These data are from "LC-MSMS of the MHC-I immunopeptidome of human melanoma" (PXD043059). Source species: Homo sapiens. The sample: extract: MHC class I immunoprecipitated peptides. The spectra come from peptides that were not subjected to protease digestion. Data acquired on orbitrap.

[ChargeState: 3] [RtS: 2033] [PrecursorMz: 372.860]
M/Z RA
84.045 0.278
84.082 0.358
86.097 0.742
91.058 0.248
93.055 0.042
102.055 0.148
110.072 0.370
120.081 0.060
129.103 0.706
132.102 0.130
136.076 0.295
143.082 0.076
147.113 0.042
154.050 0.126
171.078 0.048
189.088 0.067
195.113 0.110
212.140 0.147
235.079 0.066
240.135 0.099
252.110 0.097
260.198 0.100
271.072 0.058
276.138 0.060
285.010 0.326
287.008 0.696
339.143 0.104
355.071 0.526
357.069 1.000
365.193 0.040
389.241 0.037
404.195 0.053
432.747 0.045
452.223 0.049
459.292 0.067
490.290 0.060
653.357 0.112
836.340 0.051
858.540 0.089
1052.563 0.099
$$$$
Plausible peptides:
  SM[Oxidation]TKYTEKL [99%]
Modifications: oxidation on M2
Elemental formula: C48H81N11O17S
Intensity explained: 31%
Backbone bonds with an ion: 6 of 8
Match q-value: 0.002
Observed mass: 1115.558 Da
Marked peaks:
y1 132.102
y2 260.198
y3 389.241
y4 490.290
y5 653.357
b2 235.079
y7-H2O²⁺ 432.747
b2-CH4SO 171.078
E-H2O immonium 84.045
K-NH3 immonium 84.082
L/I immonium 86.097
E immonium 102.055
Y immonium 136.076